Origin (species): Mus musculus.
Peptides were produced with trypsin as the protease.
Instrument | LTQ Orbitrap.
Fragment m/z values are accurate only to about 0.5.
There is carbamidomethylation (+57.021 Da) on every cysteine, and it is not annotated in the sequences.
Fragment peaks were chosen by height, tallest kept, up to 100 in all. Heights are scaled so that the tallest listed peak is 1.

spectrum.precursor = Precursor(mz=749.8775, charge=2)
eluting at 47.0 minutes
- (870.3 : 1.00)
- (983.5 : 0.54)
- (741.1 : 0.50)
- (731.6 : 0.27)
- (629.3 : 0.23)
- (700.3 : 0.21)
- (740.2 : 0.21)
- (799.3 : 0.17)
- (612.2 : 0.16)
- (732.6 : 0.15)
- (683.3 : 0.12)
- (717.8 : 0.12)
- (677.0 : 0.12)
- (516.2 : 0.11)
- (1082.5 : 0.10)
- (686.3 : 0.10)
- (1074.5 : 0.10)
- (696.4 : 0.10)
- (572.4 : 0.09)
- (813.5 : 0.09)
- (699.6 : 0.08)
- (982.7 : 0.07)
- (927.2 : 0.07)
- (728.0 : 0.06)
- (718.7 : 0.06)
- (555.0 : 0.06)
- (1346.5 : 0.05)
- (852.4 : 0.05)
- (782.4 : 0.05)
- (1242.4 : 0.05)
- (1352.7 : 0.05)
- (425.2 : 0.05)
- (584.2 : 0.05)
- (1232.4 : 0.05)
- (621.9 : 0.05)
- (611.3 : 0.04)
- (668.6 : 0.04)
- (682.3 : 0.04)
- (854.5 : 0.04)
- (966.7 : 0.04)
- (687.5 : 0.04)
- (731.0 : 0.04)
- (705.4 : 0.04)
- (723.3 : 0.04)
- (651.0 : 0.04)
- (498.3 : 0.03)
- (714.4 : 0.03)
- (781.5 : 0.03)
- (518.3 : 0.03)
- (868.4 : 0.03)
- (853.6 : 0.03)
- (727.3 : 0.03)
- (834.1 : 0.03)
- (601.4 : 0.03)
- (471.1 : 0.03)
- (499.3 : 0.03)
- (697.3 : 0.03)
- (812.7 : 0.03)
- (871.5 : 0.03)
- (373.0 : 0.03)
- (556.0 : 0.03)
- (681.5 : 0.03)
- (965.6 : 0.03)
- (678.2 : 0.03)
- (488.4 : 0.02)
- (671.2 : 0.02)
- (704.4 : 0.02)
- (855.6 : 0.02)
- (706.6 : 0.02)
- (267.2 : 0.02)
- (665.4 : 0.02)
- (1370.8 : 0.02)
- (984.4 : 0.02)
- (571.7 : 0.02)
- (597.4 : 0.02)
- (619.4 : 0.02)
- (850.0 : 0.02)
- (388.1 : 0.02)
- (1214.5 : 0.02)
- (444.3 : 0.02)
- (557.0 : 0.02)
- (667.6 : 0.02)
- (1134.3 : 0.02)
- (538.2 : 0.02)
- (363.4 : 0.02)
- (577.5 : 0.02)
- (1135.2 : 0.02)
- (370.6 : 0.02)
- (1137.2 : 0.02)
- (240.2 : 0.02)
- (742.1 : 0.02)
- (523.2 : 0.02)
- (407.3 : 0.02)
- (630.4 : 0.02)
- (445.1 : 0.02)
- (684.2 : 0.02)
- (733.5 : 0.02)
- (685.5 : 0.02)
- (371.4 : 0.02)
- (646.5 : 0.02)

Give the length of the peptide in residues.
Its length is 14 residues.

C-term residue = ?
Lysine, i.e. K.

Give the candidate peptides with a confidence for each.
AGQCVIGLQM[Oxidation]GTNK[Label:13C(6)]
Probability: 99%

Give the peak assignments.
y2+ 267.2, y4+ 425.2, y5+ 572.4, y6+ 700.3, y7+ 813.5, y8+ 870.3, y9+ 983.5, y10+ 1082.5, y12+ 1370.8, y13++ 714.4, b5+ 516.2, b6+ 629.3, b7+ 686.3, b8+ 799.3, b10+ 1074.5, y6-H2O+ 682.3, y6-NH3+ 683.3, y8-H2O+ 852.4, y12-H2O+ 1352.7, y12-H2O++ 677.0, b6-H2O+ 611.3, b6-NH3+ 612.2, b8-H2O+ 781.5, b8-NH3+ 782.4, b12-H2O+ 1214.5, parent-H2O++ 741.1, b6+ isotope 630.4, y6-NH3+ isotope 684.2, b7+ isotope 687.5, y8-H2O+ isotope 853.6, y8+ isotope 871.5, y9+ isotope 984.4

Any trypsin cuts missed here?
There are none.

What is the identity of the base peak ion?
m/z 870.3 is identified as y8+, representing the last 8 residues (GLQMGTNK), charge 1+.